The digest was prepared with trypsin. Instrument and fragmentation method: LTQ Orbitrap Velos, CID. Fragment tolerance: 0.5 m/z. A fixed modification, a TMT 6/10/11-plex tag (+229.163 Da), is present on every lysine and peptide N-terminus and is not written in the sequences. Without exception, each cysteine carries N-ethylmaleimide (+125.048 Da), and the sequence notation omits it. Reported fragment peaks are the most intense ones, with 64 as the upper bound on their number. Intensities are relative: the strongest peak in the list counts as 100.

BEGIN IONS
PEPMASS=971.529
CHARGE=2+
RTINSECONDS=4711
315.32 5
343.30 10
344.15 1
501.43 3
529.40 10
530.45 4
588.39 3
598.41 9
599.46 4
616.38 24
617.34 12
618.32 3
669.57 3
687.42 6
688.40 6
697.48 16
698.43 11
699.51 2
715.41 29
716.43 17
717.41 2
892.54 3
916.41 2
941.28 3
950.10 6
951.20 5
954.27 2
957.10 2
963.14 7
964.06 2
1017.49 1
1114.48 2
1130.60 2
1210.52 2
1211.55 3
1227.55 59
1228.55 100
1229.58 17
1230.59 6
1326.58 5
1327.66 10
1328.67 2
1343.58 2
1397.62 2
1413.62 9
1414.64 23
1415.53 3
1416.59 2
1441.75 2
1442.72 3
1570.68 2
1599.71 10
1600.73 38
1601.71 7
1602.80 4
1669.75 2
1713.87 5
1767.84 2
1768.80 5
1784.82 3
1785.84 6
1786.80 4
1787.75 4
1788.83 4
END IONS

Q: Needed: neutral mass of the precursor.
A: Mass (neutral) 1941.043 Da, computed as (m/z − 1.00728) × 2.

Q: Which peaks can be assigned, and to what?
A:
ion	m/z
y10	1227.55
y11	1326.58
y12	1413.62
y13	1599.71
b1	343.30
b2	529.40
b3	616.38
b4	715.41
b8	1114.48
b10	1441.75
b13	1767.84
y10-NH3	1210.52
b3-H2O	598.41
b4-H2O	697.48
a1	315.32
a3	588.39
a4	687.42
b2 isotope	530.45
b3-H2O isotope	599.46
b3 isotope	617.34
b4 isotope	716.43

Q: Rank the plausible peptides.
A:
  IWSVPNTSCVQVVR: 99%

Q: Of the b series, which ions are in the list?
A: b1, b2, b3, b4, b8, b10 and b13.